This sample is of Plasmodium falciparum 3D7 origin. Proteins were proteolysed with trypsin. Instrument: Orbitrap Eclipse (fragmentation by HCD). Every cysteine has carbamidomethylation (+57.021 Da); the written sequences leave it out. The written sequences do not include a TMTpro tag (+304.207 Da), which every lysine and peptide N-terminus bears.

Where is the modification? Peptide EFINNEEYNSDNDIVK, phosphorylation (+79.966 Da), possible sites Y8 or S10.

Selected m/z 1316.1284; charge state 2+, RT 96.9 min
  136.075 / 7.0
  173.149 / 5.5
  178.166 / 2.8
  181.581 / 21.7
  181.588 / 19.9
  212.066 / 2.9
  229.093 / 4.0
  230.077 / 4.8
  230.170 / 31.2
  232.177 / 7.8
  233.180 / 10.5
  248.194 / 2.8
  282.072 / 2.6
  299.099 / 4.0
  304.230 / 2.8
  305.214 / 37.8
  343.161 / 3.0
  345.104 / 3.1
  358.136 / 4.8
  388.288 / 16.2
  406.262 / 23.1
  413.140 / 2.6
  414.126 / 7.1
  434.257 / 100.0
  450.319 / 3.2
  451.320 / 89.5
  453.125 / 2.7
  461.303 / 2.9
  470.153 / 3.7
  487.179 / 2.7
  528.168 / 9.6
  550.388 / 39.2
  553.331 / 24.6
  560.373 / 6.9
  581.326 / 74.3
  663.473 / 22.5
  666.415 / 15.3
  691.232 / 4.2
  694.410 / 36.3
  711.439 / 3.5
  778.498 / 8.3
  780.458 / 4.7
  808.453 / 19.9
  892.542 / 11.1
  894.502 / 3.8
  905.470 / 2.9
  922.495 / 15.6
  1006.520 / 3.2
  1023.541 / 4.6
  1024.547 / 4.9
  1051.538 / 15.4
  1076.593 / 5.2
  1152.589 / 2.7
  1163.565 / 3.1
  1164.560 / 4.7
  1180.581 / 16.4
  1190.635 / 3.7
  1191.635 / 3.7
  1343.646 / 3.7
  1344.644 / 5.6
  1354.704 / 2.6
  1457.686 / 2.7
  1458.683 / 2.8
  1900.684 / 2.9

Checked against b8 at 1343.646 and b9 at 1457.686: S10 fits, no fit for Y8. The modified site is S10, giving EFINNEEYNS[Phospho]DNDIVK.

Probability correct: 0.99
Fragment annotation: 136.075 is Y immonium, 229.093 is NN internal, 230.077 is DN internal, 305.214 is intact tag, 343.161 is NDI internal, 345.104 is DND internal, 358.136 is NNE internal, 406.262 is a1, 434.257 is b1, 451.320 is y1, 487.179 is NNEE internal, 550.388 is y2, 553.331 is a2, 581.326 is b2, 663.473 is y3, 666.415 is a3, 694.410 is b3, 778.498 is y4, 780.458 is a4, 808.453 is b4, 892.542 is y5, 894.502 is a5, 905.470 is b5-NH3, 922.495 is b5, 1023.541 is a6, 1024.547 is a6 iso1, 1051.538 is b6, 1076.593 is y7-H3PO4, 1152.589 is a7, 1180.581 is b7, 1190.635 is y8-H3PO4, 1191.635 is y8-H3PO4 iso1, 1343.646 is b8, 1344.644 is b8 iso1, 1457.686 is b9, 1458.683 is b9 iso1